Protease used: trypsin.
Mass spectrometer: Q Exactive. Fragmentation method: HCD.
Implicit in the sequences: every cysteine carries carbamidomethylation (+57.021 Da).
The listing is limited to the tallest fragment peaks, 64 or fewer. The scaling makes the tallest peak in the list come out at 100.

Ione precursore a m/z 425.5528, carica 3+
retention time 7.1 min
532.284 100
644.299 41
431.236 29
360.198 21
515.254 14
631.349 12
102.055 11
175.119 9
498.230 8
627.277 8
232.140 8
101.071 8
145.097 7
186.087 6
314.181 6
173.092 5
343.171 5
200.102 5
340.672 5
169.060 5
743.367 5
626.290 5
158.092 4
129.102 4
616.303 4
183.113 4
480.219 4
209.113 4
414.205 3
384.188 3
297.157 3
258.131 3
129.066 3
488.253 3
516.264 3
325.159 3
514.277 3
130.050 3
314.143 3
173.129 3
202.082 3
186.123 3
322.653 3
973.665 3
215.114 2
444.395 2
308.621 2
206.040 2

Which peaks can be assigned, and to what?
ion	m/z
immonium Q	101.071
immonium E	102.055
int TA-CO	145.097
y1-NH3	158.092
int TA	173.092
y1	175.119
int GQ	186.087
b2	186.123
int AQ	200.102
int SN	202.082
y2-NH3	215.114
y2	232.140
b5^2+	258.131
b3-NH3	297.157
b6-NH3^2+	314.143
b3	314.181
b6^2+	322.653
y3-NH3	343.171
y3	360.198
b4-NH3	384.188
y4-NH3	414.205
y4	431.236
b5-NH3	498.230
y5-H2O	514.277
b5	515.254
y5	532.284
a6	616.303
b6-H2O	626.290
b6-NH3	627.277
y6	631.349
b6	644.299
b7	743.367

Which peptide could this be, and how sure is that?
KGQSNEVTAQGR
Estimated confidence: 0.99

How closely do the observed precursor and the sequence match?
The expected m/z is 425.5531, making the error -0.7 ppm.

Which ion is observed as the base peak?
The ion observed at m/z 532.284 is y5. It represents the last 5 residues (TAQGR), charge 1+.